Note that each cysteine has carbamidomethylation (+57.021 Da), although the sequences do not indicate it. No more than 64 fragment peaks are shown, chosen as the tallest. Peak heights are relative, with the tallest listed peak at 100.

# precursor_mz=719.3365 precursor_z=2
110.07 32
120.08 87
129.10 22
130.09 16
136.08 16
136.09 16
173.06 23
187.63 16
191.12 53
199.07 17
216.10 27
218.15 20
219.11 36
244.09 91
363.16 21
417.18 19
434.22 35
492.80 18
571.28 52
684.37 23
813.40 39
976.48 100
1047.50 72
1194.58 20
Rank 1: GDAFAYEIHSEAK
Match confidence: near certain
Monoisotopic mass: 1436.6572 Da
Explained intensity: 88%
Protein: Uncharacterized protein (ASPBRDRAFT_119451, A0A1L9USW0)
Organism: Aspergillus brasiliensis
Precursor neutral mass: 1436.658 Da
Order not fixed by the main ion series: G1-D2, S10-E11, A12-K13
What each peak is: y2 218.15 | y4 434.22 | y5 571.28 | y6 684.37 | y7 813.40 | y8 976.48 | y9 1047.50 | y10 1194.58 | b2 173.06 | b3 244.09 | y1-H2O 129.10 | y1-NH3 130.09 | a3 216.10 | internal-AF-CO 191.12 | internal-AF 219.11 | Imm-H 110.07 | Imm-F 120.08 | Imm-Y 136.08

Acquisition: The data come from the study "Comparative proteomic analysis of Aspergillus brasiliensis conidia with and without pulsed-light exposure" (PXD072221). Sample source (organism): Aspergillus brasiliensis CBS 101740. Proteins were digested with trypsin. Mass spectrometer used: Q Exactive HF.